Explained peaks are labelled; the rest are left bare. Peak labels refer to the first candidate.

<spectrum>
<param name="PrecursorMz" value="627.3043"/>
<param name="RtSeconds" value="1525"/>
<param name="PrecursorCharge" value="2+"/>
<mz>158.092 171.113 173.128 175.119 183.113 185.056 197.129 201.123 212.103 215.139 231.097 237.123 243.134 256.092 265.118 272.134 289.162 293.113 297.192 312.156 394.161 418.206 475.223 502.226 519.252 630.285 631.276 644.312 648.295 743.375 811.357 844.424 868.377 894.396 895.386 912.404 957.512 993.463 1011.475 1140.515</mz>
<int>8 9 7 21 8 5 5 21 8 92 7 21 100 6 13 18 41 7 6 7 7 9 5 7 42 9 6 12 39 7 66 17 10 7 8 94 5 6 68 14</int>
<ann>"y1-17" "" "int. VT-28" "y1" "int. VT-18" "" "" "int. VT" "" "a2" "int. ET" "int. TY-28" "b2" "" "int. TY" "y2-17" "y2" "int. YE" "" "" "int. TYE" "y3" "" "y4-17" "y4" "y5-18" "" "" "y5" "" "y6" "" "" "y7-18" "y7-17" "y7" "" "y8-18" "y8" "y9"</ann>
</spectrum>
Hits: {"LEVTYETENR": "99%"}
Modified residues: none; Formula: C53H84N14O21; Share of listed intensity explained: 87%; Bonds covered: 9 of 9; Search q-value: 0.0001

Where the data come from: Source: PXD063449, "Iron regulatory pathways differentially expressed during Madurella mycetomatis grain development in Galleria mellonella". Organism of origin: Madurella mycetomatis. Sample details: strain: MM55; material: mycelia; treatment: iron limitation; time: 7 days; medium: iron-deplete yeast nitrogen base with glucose and glutamine, pH 6.5; extract: SDS lysate, FASP tryptic digest. The proteins had been digested by trypsin. Instrument used: Q Exactive. Fragmentation used: HCD.